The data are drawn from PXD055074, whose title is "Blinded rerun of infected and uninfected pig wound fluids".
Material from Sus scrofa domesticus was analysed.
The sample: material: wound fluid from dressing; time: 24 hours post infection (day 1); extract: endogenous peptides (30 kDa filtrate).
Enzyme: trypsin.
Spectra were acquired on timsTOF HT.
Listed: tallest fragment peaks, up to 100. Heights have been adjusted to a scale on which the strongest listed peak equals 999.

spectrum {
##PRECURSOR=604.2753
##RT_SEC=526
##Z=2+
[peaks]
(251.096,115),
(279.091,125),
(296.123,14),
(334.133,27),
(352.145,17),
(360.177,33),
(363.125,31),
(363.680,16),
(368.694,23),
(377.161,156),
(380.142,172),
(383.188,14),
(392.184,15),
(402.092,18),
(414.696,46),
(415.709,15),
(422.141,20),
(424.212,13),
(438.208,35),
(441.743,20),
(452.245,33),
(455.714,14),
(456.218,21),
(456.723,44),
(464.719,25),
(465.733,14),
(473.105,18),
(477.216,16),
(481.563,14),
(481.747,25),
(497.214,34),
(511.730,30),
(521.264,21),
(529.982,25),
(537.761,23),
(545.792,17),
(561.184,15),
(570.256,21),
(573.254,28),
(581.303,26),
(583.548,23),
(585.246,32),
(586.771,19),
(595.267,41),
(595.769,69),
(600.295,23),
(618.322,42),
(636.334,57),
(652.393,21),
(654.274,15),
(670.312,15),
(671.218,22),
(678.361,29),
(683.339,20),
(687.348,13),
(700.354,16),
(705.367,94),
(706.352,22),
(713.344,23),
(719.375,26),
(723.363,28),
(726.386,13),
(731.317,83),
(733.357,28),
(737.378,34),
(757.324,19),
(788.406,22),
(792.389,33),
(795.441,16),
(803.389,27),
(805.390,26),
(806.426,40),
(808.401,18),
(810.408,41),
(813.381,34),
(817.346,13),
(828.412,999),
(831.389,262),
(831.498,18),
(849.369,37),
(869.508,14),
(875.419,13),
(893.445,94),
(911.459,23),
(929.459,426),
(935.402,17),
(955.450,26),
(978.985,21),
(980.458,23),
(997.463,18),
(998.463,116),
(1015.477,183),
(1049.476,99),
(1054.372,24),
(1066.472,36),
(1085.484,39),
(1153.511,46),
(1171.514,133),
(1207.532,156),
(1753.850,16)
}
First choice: DYTPKPEPSSS, 99%
Formula: C52H78N12O21
Error: -3.6 ppm
Cleavages seen: 5 of 10
Source protein: Apolipoprotein C-III (APOC3, P27917)
Organism: Sus scrofa
Observed mass: 1206.536 Da
Peptide ends: one end was not made by the enzyme
Fragment matches: 828.412 -> y(8), 929.459 -> y(9), 831.389 -> b(7), 1015.477 -> b(9), 380.142 -> b(3), 377.161 -> y(4), 998.463 -> b(9)-NH3, 595.769 -> parent-NH3 2+, 636.334 -> internal-PKPEPS, 456.723 -> y(9)-NH3 2+, 595.267 -> parent-H2O 2+, 810.408 -> y(8)-H2O, 1085.484 -> b(10)-NH3, 813.381 -> b(7)-H2O, 585.246 -> y(6)-H2O, 803.389 -> a(7), 464.719 -> b(8) 2+, 911.459 -> y(9)-H2O, 713.344 -> y(7)-H2O, 537.761 -> y(10)-H2O 2+, 456.218 -> b(8)-NH3 2+, 997.463 -> b(9)-H2O, 352.145 -> a(3), 455.714 -> b(8)-H2O 2+